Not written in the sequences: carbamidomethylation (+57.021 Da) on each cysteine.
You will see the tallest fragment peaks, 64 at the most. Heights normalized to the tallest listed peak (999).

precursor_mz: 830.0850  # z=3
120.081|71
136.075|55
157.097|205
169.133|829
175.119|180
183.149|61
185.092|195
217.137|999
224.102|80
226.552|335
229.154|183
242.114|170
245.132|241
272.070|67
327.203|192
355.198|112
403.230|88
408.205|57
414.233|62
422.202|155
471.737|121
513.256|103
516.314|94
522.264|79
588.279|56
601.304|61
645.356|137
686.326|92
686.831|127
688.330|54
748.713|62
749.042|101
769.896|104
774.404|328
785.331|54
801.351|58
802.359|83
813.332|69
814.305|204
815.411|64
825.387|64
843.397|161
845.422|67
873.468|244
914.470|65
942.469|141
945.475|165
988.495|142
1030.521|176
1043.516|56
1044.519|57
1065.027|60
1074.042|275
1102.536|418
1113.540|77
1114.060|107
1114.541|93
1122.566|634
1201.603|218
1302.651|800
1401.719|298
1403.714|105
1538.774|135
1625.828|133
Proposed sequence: IMPSGITYSHVTVNDVEEIVER, 0.99
Theoretical neutral mass: 2487.2315 Da
Error: +0.7 ppm
Explained intensity: 66%
Bond coverage: 17 of 21
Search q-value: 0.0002
Precursor neutral mass: 2487.233 Da
Residues the ladder does not order: I1-M2, G5-I6, T7-Y8, V20-E21
Ion assignments: 175.119 (y(1)); 403.230 (y(3)); 516.314 (y(4)); 645.356 (y(5)); 774.404 (y(6)); 873.468 (y(7)); 988.495 (y(8)); 1102.536 (y(9)); 1201.603 (y(10)); 601.304 (y(10) 2+); 1302.651 (y(11)); 1401.719 (y(12)); 1538.774 (y(13)); 769.896 (y(13) 2+); 1625.828 (y(14)); 945.475 (y(16) 2+); 1030.521 (y(18) 2+); 1074.042 (y(19) 2+); 1122.566 (y(20) 2+); 748.713 (y(20) 3+); 245.132 (b(2)); 1043.516 (b(19) 2+); 1065.027 (y(19)-H2O 2+); 1113.540 (y(20)-H2O 2+); 1114.060 (y(20)-NH3 2+); 845.422 (b(8)-H2O); 217.137 (a(2)); 157.097 (internal-PS-CO); 185.092 (internal-PS); 224.102 (internal-PSG-H2O); 242.114 (internal-PSG); 355.198 (internal-PSGI); 414.233 (internal-VTVN); 136.075 (Imm-Y); 749.042 (y(20) 3+ iso1)

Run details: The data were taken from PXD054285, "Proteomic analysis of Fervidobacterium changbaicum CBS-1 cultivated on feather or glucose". Sample organism: Fervidobacterium changbaicum. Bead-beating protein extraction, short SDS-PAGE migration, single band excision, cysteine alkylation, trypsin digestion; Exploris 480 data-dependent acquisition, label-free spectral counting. Recorded for this sample: strain: CBS-1; genome: CP026721. The digesting enzyme was trypsin. The instrument in this experiment was Orbitrap Exploris 480.